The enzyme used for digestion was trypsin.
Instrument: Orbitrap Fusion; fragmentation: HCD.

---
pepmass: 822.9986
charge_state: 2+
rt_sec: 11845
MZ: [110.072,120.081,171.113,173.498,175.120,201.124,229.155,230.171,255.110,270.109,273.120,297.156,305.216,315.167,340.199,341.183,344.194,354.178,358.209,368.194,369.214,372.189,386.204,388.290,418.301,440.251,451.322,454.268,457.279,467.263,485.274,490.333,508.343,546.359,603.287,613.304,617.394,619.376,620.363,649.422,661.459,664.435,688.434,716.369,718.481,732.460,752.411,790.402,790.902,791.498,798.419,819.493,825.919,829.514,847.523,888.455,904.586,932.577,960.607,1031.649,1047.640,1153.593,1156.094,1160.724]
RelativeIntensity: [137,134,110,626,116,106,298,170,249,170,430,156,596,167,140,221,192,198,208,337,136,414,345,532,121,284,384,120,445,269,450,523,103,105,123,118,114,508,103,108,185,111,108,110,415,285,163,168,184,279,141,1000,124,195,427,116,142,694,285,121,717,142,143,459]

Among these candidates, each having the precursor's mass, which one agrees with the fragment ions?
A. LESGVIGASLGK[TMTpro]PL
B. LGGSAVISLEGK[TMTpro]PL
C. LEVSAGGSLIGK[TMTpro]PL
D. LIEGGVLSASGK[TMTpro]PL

LGGSAVISLEGK[TMTpro]PL, listed as B. Series b and y, matched ions: 3 for A, 11 for B, 3 for C and 3 for D.

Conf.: almost certain, 99%
Peak labels: {"171.113": "b2", "229.155": "y2", "273.120": "int GGSA", "297.156": "b4-H2O", "305.216": "intact tag", "315.167": "b4", "358.209": "a5", "368.194": "b5-H2O", "386.204": "b5", "457.279": "a6", "467.263": "b6-H2O", "485.274": "b6", "619.376": "int EGK[TMTpro]", "661.459": "y3", "718.481": "y4", "732.460": "int LEGK[TMTpro]", "829.514": "y5-H2O", "847.523": "y5", "960.607": "y6", "1047.640": "y7", "1160.724": "y8"}